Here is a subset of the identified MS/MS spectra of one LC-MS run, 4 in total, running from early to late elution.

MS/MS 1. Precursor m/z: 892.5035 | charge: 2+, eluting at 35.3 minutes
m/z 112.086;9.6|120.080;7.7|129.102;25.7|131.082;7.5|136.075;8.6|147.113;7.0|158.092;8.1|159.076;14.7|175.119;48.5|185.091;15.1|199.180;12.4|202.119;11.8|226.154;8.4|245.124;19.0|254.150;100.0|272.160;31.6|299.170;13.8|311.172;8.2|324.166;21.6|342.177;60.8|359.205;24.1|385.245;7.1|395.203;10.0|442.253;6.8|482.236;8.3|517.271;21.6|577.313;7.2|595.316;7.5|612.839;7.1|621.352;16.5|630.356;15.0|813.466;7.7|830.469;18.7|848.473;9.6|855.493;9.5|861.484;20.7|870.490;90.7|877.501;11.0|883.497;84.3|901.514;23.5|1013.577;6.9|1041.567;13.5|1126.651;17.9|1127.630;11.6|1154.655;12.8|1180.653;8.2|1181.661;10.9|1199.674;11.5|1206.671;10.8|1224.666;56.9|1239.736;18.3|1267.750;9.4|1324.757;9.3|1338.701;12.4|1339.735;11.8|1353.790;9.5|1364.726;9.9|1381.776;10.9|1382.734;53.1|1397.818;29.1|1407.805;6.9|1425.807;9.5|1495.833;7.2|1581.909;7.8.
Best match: ASLIGTPSRASLIGTPSR
Posterior probability: 99%
Mods: none
Share of listed intensity explained: 67%
Ion assignments: imm R-NH3 112.086; a2 131.082; y1-NH3 158.092; b2 159.076; y1 175.119; int(PS) 185.091; y2-NH3 245.124; b3-H2O 254.150; b3 272.160; y3-NH3 342.177; y3 359.205; b4 385.245; b9(2+) 442.253; y5 517.271; y12-NH3(2+) 612.839; y12(2+) 621.352; y6 630.356; y16(2+) 813.466; y8 830.469; y17-NH3(2+) 848.473; b9 883.497; y9 901.514; a11 1013.577; b11 1041.567; a12 1126.651; b12 1154.655; y12-NH3 1224.666; a13 1239.736; b13 1267.750; b14 1324.757; y14-NH3 1382.734; a15 1397.818; b15-H2O 1407.805; b15 1425.807; y15-NH3 1495.833

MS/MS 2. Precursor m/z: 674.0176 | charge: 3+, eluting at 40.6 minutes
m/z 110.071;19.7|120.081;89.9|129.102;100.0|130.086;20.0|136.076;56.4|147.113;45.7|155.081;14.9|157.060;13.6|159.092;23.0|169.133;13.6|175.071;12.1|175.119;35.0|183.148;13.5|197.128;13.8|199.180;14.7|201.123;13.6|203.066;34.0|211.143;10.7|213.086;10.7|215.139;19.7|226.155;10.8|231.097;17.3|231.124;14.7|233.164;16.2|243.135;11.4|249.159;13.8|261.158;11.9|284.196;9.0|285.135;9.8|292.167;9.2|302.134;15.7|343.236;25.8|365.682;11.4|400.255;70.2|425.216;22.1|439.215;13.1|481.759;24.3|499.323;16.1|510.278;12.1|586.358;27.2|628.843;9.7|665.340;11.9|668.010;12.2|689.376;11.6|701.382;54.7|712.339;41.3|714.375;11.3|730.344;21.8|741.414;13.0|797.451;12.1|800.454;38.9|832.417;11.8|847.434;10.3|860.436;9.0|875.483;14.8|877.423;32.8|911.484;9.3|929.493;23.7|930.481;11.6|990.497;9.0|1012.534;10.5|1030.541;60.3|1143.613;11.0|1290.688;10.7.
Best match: SDVYKHFITEVDSVGPVK
Posterior probability: 99%
Mods: none
Share of listed intensity explained: 74%
Ion assignments: imm H 110.071; imm F 120.081; y1-H2O 129.102; y1-NH3 130.086; imm Y 136.076; y1 147.113; int(GP) 155.081; int(PV-CO) 169.133; a2 175.071; int(PV) 197.128; b2 203.066; int(TE-H2O) 213.086; int(IT) 215.139; int(TE) 231.097; int(FI-CO) 233.164; int(FI) 261.158; int(HF) 285.135; int(YK) 292.167; b3 302.134; y3 343.236; b6(2+) 365.682; y4 400.255; b7(2+) 439.215; y5 499.323; y6 586.358; parent-H2O(3+) 668.010; y7 701.382; b6-H2O 712.339; y13(2+) 714.375; b6 730.344; y8 800.454; b7 877.423; y9-H2O 911.484; y9 929.493; b8 990.497; y10-H2O 1012.534; y10 1030.541; y11 1143.613; y12 1290.688

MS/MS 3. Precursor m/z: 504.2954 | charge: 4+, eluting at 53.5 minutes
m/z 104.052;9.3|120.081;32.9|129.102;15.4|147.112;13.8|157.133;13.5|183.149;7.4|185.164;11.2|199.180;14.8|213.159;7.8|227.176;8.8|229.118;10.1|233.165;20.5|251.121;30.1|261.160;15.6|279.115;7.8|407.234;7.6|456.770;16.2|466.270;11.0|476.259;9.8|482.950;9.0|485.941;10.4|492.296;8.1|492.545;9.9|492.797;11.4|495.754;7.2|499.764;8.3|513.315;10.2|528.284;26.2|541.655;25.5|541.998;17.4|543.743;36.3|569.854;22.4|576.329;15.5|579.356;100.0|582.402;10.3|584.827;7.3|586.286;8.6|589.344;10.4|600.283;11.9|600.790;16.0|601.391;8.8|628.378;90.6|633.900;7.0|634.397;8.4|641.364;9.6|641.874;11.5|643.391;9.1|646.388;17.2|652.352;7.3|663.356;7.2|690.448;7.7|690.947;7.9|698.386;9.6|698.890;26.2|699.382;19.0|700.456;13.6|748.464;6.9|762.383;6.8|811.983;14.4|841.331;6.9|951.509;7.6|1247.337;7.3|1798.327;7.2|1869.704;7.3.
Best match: MFLNELKLLVLTGGGRPR
Posterior probability: 99%
Mods: none
Share of listed intensity explained: 41%
Ion assignments: imm M 104.052; imm F 120.081; a2 251.121; b2 279.115; y8(2+) 407.234; y9(2+) 456.770; y10(2+) 513.315; y15(3+) 541.655; y11(2+) 569.854; y16(3+) 579.356; y17(3+) 628.378; y12(2+) 633.900; y12(2+) M+1 634.397; y13(2+) 690.448; y13(2+) M+1 690.947; y15(2+) 811.983

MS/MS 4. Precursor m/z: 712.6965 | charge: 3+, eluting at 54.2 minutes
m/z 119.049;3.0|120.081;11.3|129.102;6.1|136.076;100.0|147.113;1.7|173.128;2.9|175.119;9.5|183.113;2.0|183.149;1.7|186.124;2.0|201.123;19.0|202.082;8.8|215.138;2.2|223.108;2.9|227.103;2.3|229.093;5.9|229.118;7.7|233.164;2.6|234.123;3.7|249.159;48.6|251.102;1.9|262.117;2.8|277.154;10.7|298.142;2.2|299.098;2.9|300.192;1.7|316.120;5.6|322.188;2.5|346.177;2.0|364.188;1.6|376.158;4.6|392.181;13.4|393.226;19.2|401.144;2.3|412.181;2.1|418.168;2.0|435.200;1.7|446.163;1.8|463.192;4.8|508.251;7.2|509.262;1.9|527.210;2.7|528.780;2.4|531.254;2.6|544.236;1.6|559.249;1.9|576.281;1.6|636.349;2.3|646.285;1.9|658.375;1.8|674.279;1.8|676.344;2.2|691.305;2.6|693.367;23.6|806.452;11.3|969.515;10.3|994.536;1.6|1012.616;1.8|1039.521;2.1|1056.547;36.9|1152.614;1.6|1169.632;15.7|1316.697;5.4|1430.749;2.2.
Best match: YLDLSNNFISYIGKDAFR
Posterior probability: 99%
Mods: none
Share of listed intensity explained: 86%
Ion assignments: imm F 120.081; imm Y 136.076; int(LS-CO) 173.128; y1 175.119; int(LS-H2O) 183.113; int(GK) 186.124; int(LS) 201.123; int(SN) 202.082; int(SY-CO) 223.108; int(NN) 229.093; int(LD) 229.118; int(NF-CO) 234.123; a2 249.159; int(SY) 251.102; int(NF) 262.117; b2 277.154; y2 322.188; a3 364.188; int(NNF) 376.158; b3 392.181; y3 393.226; int(SNNF) 463.192; y4 508.251; y9(2+) 528.780; y5 636.349; y6-NH3 676.344; y6 693.367; y7 806.452; y8 969.515; y9-NH3 1039.521; y9 1056.547; y10-NH3 1152.614; y10 1169.632; y11 1316.697; y12 1430.749

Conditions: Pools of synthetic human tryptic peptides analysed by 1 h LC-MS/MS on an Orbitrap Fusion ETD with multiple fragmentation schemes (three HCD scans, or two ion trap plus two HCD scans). Fragmentation used: HCD. Material: synthetic peptides.